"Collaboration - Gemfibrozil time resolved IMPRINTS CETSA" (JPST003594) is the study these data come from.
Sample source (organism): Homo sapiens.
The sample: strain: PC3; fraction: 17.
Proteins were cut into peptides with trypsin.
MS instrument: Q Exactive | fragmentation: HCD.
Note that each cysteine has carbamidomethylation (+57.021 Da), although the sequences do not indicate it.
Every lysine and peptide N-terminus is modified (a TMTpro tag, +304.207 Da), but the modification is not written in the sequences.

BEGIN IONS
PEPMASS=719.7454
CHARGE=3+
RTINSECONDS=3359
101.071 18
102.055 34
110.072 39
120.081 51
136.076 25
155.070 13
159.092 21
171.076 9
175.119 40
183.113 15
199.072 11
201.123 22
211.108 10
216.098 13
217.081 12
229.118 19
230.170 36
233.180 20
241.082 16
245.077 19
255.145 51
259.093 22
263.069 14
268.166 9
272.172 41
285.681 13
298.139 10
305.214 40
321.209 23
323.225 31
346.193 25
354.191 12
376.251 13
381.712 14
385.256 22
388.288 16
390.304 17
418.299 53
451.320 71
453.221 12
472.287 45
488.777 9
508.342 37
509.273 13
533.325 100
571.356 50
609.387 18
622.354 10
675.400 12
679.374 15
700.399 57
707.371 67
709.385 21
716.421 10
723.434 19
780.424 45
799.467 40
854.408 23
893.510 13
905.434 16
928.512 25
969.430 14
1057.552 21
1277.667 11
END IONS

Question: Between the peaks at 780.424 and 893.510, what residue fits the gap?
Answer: The spacing of 113.086 matches leucine or isoleucine (L/I), whose residue mass is 113.084.

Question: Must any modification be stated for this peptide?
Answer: Yes, the peptide is modified: oxidation on M2.

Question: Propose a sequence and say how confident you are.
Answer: GM[+15.9949]LSAITNVVQNTGK (0.99)

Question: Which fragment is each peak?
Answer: 451.32 -> y1 | 508.34 -> y2 | 609.39 -> y3 | 723.43 -> y4 | 509.27 -> b2 | 622.35 -> b3 | 709.39 -> b4 | 780.42 -> b5 | 893.51 -> b6 | 716.42 -> b5-CH4SO | 101.07 -> imm(Q) | 305.21 -> whole tag

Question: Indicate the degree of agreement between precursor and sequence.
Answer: The deviation from the calculated m/z of 719.7446 is +1.1 ppm.

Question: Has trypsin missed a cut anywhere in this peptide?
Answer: Missed cleavages: none.

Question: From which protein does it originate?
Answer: Protein NOXP20 (FAM114A1, Q8IWE2), residues 207 to 221.